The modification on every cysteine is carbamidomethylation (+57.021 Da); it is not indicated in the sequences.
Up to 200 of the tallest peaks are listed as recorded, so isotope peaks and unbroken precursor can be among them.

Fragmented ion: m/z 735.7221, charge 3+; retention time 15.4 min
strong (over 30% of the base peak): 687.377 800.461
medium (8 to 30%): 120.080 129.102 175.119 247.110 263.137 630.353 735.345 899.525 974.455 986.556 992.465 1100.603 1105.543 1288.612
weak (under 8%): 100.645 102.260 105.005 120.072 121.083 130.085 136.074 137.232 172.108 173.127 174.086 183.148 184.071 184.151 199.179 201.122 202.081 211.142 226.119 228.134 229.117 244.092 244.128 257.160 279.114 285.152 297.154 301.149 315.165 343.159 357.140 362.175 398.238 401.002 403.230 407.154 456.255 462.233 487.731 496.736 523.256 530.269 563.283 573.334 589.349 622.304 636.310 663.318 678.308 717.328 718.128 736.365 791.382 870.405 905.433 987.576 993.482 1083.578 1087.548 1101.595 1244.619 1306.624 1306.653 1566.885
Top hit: DKAFTDLNSINSVLGGGILDR
Confidence: 99%
Formula: C95H157N27O33
Share of listed intensity explained: 74%
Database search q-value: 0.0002
Order not shown by the fragments: D1-K2, G17-I18, L19-D20
Peak assignments: 120.08 [Imm-F] | 121.08 [Imm-F M+1] | 173.13 [int(SI-CO)] | 174.09 [int(NS-CO)] | 175.12 [y1] | 184.07 [int(NS-H2O)] | 201.12 [int(SI)] | 202.08 [int(NS)] | 226.12 [b2-H2O] | 228.13 [int(LN)] | 229.12 [int(DL)] | 244.13 [b2] | 285.15 [int(LGGG)] | 297.15 [b3-H2O] | 301.15 [int(NSV)] | 315.17 [b3] | 343.16 [int(DLN)] | 403.23 [y3] | 462.23 [b4] | 487.73 [b9-H2O++] | 496.74 [b9++] | 563.28 [b5] | 573.33 [y5] | 630.35 [y6] | 678.31 [b6] | 687.38 [y7] | 791.38 [b7] | 800.46 [y8] | 899.53 [y9] | 905.43 [b8] | 974.46 [b9-H2O] | 986.56 [y10] | 992.47 [b9] | 1083.58 [y11-NH3] | 1087.55 [b10-H2O] | 1100.60 [y11] | 1105.54 [b10] | 1288.61 [b12-H2O] | 1306.62 [b12]

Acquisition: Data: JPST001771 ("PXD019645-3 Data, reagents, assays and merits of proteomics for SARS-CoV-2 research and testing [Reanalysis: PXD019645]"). Experimental condition: material: cells. enzyme=trypsin. The experiment used Orbitrap Fusion Lumos as its mass spectrometer.